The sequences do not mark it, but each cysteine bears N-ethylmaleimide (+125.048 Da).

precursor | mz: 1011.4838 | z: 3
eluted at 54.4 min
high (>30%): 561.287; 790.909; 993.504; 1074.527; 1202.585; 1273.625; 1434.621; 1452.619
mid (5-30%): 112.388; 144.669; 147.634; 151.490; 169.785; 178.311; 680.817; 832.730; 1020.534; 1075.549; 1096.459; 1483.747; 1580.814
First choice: GNQDATAHAETPATSPPLAGAPTSIDPETSK
Match confidence: low
Measured neutral mass: 3031.430 Da
Assignments: [(790.909, "y16++"), (1074.527, "y10"), (561.287, "y5"), (1452.619, "b15"), (1202.585, "y12"), (1434.621, "b15-H2O"), (1273.625, "y13"), (1483.747, "y15"), (1096.459, "b11"), (1580.814, "y16")]

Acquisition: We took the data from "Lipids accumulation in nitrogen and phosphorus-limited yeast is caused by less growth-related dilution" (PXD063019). Species listed for the study: Yarrowia lipolytica and Rhodotorula toruloides. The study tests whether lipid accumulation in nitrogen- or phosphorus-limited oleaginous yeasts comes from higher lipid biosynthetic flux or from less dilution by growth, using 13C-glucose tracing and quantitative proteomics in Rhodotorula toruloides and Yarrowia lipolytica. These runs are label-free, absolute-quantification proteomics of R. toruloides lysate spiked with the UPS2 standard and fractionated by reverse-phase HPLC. Recorded for this sample: strain: IFO0880; material: cells; method: label-free data-dependent acquisition, Orbitrap Fusion Lumos. Proteins were proteolysed with trypsin. The spectra were recorded with HCD fragmentation.